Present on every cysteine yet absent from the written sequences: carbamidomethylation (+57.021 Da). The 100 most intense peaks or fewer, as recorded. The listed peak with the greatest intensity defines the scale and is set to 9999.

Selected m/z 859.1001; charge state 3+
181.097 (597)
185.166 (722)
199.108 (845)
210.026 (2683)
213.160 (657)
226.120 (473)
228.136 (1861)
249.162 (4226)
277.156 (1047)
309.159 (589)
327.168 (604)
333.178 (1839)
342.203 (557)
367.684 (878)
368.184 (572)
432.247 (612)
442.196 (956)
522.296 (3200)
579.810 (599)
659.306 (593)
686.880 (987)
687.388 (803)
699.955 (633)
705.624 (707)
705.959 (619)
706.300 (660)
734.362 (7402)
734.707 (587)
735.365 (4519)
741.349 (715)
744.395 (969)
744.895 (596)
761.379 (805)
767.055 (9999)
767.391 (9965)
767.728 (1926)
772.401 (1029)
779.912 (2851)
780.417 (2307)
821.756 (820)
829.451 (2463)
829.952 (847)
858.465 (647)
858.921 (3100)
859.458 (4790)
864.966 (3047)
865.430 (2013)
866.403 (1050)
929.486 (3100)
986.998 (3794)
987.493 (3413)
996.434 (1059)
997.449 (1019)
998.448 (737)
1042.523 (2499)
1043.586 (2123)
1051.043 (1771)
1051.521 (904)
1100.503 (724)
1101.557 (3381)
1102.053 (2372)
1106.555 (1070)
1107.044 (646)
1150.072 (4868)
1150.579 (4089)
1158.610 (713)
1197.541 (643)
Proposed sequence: LYPTQDEAVADLTN(+0.98)GRLDAVVADK (prob. 0.99)
Monoisotopic mass: 2574.2813 Da; Precursor error: -1.1 ppm; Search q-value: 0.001; Observed mass: 2574.278 Da; Residues whose order the peaks leave open: L1-Y2, L12-T13, G15-V20, A22-K24
What each peak is: [(181.097, "int. PT-H2O"), (199.108, "int. PT"), (249.162, "a2"), (277.156, "b2"), (309.159, "int. PTQ-H2O"), (327.168, "int. PTQ"), (333.178, "y3"), (432.247, "y4"), (442.196, "int. PTQD"), (522.296, "y10²⁺"), (579.810, "y11²⁺"), (686.880, "y13²⁺"), (734.707, "y21³⁺"), (744.395, "y14²⁺"), (744.895, "y14²⁺ iso1"), (767.055, "y22³⁺"), (767.391, "y22³⁺ iso1"), (767.728, "y22³⁺ iso2"), (779.912, "y15²⁺"), (780.417, "y15²⁺ iso1"), (829.451, "y16²⁺"), (829.952, "y16²⁺ iso1"), (864.966, "y17²⁺"), (929.486, "y18²⁺"), (986.998, "y19²⁺"), (987.493, "y19²⁺ iso1"), (1042.523, "y20-NH3²⁺"), (1043.586, "y10"), (1051.043, "y20²⁺"), (1101.557, "y21²⁺"), (1102.053, "y21²⁺ iso1"), (1150.072, "y22²⁺"), (1150.579, "y22²⁺ iso1"), (1158.610, "y11")]

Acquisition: The enzyme used for digestion was trypsin. Measured on Q Exactive.